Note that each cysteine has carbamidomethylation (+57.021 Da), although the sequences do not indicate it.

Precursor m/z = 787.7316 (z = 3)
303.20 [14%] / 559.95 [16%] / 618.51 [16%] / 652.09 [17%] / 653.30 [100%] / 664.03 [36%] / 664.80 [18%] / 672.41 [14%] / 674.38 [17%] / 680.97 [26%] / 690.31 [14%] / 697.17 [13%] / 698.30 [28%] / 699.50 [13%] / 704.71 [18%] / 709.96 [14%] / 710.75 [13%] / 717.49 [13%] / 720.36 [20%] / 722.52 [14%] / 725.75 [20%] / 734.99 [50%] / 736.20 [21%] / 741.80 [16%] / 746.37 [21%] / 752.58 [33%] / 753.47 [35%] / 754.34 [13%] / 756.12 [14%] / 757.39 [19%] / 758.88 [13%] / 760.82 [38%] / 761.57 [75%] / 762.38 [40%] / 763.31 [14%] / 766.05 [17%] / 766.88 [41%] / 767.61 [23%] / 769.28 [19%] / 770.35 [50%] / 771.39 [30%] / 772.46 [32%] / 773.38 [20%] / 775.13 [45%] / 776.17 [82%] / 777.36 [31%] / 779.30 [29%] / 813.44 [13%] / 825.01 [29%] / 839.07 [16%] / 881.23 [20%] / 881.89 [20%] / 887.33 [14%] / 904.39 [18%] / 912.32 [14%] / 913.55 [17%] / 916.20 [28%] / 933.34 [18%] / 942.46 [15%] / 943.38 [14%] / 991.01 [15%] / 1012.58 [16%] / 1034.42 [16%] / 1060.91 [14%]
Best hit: QRTELNEAWDTLQGLTSDRK (strong)
Calculated mass: 2360.1721 Da | Error: +0.4 ppm | Matched intensity: 13% | Residues the ladder does not order: Q1-A8, W9-D10, T11-L12, G14-D18, R19-K20
Assignments: 776.17 y7; 664.03 b11-H2O(2+); 777.36 y7 13C; 904.39 y8; 559.95 y10(2+); 942.46 b8; 303.20 y2

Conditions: Protein cleavage by trypsin. Peptides were fragmented with CID. Fragment tolerance: 0.5 m/z.